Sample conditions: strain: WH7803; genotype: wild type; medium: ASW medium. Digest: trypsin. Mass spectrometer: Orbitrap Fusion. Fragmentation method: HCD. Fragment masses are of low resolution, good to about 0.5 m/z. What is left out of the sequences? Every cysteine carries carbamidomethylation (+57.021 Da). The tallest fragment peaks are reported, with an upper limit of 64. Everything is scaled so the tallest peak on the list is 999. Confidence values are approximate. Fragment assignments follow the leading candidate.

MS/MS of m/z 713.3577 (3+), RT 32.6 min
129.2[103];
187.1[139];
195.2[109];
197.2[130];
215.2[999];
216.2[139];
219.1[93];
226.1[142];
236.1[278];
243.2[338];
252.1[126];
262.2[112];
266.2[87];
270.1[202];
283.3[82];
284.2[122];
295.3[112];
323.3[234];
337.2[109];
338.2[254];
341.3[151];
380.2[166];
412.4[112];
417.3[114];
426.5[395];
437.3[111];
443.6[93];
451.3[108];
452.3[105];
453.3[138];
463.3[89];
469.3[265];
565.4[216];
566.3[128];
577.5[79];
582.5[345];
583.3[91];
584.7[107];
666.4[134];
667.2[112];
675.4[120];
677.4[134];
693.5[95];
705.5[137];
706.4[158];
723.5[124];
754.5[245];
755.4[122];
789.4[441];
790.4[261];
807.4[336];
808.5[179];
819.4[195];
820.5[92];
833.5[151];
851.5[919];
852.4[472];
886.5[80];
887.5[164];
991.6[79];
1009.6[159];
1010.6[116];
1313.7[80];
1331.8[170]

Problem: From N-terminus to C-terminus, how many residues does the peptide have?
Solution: Length: 21 residues.

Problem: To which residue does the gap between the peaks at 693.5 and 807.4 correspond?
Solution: The gap is 113.9, which matches asparagine (N), residue mass 114.0.

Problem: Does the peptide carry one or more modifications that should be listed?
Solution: No modifications to list.

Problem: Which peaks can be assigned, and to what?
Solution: y2 +HK (284.2), y3 +G (341.3), y4 +A (412.4), y5 +G (469.3), y6 +L (582.5), y8 +GD (754.5), y9 +P (851.5), y9 2+ (426.5), y11 +GT (1009.6), y12 3+ +Q (380.2), y14 +PP (1331.8), y14 2+ (666.4), y15 2+ +N (723.5), b2 +EI (243.2), b6 (693.5), b7 +N (807.4), y1-H2O (129.2), y2-H2O (266.2), y3-H2O (323.3), y5-H2O (451.3), y9-H2O (833.5), y11-H2O (991.6), y14-H2O (1313.7), b6-H2O (675.4), b7-H2O (789.4), b8-H2O (886.5), b8-NH3 (887.5), a2 (215.2), b3-H2O or b6-H2O 2+ (338.2), b10 2+ or y6-NH3 (565.4), y6 13C (583.3), y8 13C (755.4), b7 13C (808.5), y9 13C (852.4), y11 13C (1010.6)

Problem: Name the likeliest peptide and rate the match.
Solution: EILEAHNPPQGTPGDLGAGHK
How sure: 99%

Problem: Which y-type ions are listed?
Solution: y2, y3, y4, y5, y6, y8, y9, y11, y12, y14 and y15.

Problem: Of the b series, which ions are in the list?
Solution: b2, b6 and b7.

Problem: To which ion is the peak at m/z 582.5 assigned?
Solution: You are looking at y6 at m/z 582.5, which corresponds to the last 6 residues (LGAGHK), charge 1+.

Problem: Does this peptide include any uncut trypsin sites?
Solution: No.